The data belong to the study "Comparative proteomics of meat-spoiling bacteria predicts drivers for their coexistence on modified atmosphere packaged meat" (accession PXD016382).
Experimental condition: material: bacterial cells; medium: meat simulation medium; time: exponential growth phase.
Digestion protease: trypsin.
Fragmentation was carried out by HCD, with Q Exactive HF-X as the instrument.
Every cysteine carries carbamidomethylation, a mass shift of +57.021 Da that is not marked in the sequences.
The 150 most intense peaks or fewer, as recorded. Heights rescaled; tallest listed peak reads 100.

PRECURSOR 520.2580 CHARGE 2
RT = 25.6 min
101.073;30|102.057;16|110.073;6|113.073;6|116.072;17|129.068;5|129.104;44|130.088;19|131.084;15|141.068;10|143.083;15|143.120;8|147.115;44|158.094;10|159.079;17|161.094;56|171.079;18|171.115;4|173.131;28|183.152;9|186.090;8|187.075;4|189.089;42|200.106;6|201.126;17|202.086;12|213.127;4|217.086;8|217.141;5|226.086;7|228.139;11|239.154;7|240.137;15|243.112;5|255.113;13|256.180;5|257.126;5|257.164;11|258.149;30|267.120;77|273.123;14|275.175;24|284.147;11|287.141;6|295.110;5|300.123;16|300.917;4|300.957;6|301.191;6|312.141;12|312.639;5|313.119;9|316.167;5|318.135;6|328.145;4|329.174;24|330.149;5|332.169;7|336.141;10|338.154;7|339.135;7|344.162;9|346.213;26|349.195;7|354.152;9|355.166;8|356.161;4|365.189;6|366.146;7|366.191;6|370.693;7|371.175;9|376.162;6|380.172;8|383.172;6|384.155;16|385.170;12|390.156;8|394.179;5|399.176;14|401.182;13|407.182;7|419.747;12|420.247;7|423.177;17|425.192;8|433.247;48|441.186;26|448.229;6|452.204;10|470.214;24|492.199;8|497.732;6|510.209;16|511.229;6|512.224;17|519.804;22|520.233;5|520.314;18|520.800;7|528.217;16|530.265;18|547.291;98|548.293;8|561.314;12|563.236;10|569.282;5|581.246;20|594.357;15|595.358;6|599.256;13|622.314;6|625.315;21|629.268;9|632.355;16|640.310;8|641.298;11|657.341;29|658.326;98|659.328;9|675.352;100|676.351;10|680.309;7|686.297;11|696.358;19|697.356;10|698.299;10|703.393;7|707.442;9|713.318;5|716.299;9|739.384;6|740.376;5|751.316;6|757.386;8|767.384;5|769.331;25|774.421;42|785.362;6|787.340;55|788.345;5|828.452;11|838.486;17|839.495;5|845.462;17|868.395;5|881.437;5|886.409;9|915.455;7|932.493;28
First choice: GTNAALM[Oxidation]M[Oxidation]AK
Confidence in the match: very likely, 90%
Modifications: oxidation on M7 and oxidation on M8
Elemental formula: C41H74N12O15S2
Monoisotopic mass: 1038.4838 Da
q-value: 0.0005
Precursor neutral mass: 1038.501 Da
Stretches of unproven order: G1-T2, M8-A9
Matched peaks:
- 147.115: y1+
- 129.104: y1-H2O+
- 625.315: y5+
- 130.088: y1-NH3+
- 696.358: y6+
- 512.224: y4+
- 159.079: b2+
- 201.126: y2-NH3+
- 632.355: y6-CH4SO+
- 131.084: a2+
- 273.123: b3+
- 255.113: b3-H2O+
- 561.314: y5-CH4SO+
- 141.068: b2-H2O+
- 697.356: y6+ 13C
- 344.162: b4+
- 703.393: y7-CH4SO+
- 365.189: y3+
- 448.229: y4-CH4SO+
- 881.437: y8+
- 767.384: y7+
- 316.167: a4+
Probably mixed in: TVMLHRPGK, 2+, precursor 519.81. Ions: y3+ 301.191, b3+ 332.169, y5+ 594.357, y6+ 707.442, y7+ 838.486